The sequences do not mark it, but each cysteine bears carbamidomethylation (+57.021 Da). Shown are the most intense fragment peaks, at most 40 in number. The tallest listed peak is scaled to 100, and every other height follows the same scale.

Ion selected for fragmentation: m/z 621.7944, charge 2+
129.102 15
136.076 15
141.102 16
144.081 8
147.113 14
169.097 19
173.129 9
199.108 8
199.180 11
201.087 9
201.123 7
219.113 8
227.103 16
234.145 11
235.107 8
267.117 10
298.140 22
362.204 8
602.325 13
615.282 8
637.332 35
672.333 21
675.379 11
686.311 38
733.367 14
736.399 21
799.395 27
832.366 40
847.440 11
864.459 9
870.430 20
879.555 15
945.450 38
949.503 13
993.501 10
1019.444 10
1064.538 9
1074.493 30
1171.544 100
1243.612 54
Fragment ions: y10+ (1171.544), y7+ (832.366), y8+ (945.450), y9+ (1074.493), b3+ (298.140), y6+ (672.333), b2+ (169.097), a2+ (141.102), PE internal (227.103), y1-H2O+ (129.102), y1+ (147.113), y2+ (234.145), SF internal (235.107), PE-CO internal (199.108)
Sequences that fit: {"APELCGSFFSK": "99%"}
Modified residues: only the fixed ones | Precursor mass error: -0.7 ppm | Bonds covered: 7 of 10 | Observed mass: 1241.574 Da | Order not shown by the fragments: G6-F9

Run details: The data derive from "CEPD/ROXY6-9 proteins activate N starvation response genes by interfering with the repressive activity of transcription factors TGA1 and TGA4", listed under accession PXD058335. The sample was prepared from Arabidopsis thaliana. Sample details: strain: Col-0; material: root; treatment: biotin 150 µM, 1 h; extract: streptavidin pull-down of biotinylated proteins. Digestion of the proteins employed trypsin. MS/MS acquired on Q Exactive HF. Note that fragments of known charge are reported as if singly charged.